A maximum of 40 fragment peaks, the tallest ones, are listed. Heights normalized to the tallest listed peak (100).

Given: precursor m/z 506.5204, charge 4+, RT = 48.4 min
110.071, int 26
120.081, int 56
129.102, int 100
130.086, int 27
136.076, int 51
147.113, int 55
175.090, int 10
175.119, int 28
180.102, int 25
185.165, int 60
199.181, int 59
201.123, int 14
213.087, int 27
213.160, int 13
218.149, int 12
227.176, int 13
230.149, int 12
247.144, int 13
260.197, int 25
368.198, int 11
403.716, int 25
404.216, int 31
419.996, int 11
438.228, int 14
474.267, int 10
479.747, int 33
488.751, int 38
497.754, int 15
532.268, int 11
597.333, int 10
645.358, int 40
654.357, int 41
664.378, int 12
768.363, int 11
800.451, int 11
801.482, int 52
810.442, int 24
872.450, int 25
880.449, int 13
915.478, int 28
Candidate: SRPISHGASTPSSLLQDAAK
How sure: 0.90
Next best: none found
PTMs: none; Theoretical neutral mass: 2022.0494 Da; Cleavages seen: 8 of 19; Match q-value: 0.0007; Protein match: Ubiquitin carboxyl-terminal hydrolase (LOC101268896, A0A3Q7HSN9); Residues: 186-205; Neutral mass: 2022.052 Da; Order not shown by the fragments: S1-G7, S9-T10, P11-L14, D17-A18
Explained peaks:
mz,ion
147.113,y1
218.149,y2
404.216,y4
532.268,y5
645.358,y6
368.198,b7(2+)
403.716,b8(2+)
497.754,b10(2+)
810.442,b16(2+)
129.102,y1-H2O
130.086,y1-NH3
201.123,y2-NH3
915.478,y9-NH3
438.228,b9-H2O(2+)
488.751,b10-H2O(2+)
110.071,imm(H)

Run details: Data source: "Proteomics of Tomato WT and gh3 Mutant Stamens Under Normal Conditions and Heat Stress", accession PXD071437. Sample origin: Solanum lycopersicum. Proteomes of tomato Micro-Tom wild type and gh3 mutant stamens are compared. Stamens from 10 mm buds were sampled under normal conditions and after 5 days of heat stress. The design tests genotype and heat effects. Sample conditions: strain: Micro-Tom; material: stamens from 10 mm floral buds. Protein cleavage by trypsin. Spectra from Q Exactive.